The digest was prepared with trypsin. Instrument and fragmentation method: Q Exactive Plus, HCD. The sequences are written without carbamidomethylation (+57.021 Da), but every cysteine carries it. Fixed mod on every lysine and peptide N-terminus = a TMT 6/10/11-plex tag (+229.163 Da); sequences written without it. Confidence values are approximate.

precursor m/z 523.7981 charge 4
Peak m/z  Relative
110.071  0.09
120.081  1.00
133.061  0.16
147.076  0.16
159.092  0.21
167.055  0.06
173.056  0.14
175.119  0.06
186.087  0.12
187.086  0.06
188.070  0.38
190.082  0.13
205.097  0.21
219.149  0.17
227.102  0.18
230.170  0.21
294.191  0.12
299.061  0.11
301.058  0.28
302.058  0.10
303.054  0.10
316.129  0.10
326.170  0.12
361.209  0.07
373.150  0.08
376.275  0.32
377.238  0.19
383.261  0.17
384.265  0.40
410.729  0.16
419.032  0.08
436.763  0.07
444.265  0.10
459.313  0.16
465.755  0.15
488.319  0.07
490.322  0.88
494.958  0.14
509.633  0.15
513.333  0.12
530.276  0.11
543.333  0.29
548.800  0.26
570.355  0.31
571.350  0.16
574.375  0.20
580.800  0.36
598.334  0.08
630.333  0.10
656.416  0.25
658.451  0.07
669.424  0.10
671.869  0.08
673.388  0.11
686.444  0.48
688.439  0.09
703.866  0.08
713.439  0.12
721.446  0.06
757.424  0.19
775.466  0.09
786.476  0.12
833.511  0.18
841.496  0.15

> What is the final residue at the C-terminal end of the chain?
K = lysine.

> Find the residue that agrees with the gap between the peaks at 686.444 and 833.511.
The difference is 147.067, which corresponds to phenylalanine (F), residue mass 147.068.

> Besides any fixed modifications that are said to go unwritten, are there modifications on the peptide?
Yep: oxidation on M10.

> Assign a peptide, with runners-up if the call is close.
FIPVFVTENM[Oxidation]VGHK
Confidence: 99%
Competing matches: none close

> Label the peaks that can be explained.
110.071 immonium H
120.081 immonium F
230.170 tag ion
376.275 y1
377.238 b1
465.755 y6^2
490.322 b2
513.333 y2
530.276 y7^2
548.800 y8-CH4SO^2
570.355 y3
580.800 y8^2
598.334 y9-CH4SO^2
630.333 y9^2
658.451 a4
669.424 y4
671.869 y10-CH4SO^2
686.444 b4
703.866 y10^2
833.511 b5

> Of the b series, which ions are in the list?
b1, b2, b4 and b5.

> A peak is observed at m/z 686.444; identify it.
m/z 686.444 is identified as b4, representing the first 4 residues (FIPV), charge 1+.

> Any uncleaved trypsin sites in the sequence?
No site was missed.

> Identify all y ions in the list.
y1, y2, y3, y4, y6, y7, y8, y9 and y10.